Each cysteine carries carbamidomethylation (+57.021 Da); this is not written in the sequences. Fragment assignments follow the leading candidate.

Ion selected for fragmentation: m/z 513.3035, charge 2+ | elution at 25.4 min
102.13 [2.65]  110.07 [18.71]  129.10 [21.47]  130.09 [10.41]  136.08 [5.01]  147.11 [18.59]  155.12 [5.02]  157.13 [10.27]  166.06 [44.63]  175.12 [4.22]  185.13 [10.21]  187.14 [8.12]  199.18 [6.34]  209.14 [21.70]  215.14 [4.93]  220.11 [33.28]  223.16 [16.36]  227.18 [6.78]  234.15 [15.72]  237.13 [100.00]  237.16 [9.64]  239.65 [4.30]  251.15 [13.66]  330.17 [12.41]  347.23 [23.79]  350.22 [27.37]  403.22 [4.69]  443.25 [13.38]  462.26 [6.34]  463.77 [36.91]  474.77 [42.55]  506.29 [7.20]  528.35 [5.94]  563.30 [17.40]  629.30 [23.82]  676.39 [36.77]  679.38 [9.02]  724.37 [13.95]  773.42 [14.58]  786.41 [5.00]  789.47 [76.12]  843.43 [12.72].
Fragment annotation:
110.07 imm(H)
129.10 y1-H2O+
130.09 y1-NH3+
147.11 y1+
187.14 int. IT-CO
199.18 int. II-CO
209.14 a2+
215.14 int. IT
223.16 int. HI-CO
227.18 int. II
234.15 y2+
237.13 b2+
251.15 int. HI
330.17 int. ITD
347.23 y3+
350.22 b3+
443.25 int. IITD
462.26 y4+
463.77 y8++
563.30 y5+
676.39 y6+
679.38 b6+
789.47 y7+
Hits: {"VHIITDLSK": "confident, 99%"}
PTMs: none
Elemental formula: C46H80N12O14
Matched intensity: 67%
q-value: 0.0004
From protein: Hypothetical lipoprotein (Fjoh_5006, A5F9W8)
Location: 211-219
Neutral mass: 1024.592 Da
Residues whose order the peaks leave open: none

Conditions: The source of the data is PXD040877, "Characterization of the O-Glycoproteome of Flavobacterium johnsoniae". The sample is from Flavobacterium johnsoniae UW101. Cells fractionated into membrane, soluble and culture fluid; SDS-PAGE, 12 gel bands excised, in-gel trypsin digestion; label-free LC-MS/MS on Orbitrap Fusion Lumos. Experimental condition: strain: UW101; extract: SDS-PAGE gel bands, trypsin digest. enzyme=trypsin. Run on Orbitrap Fusion Lumos.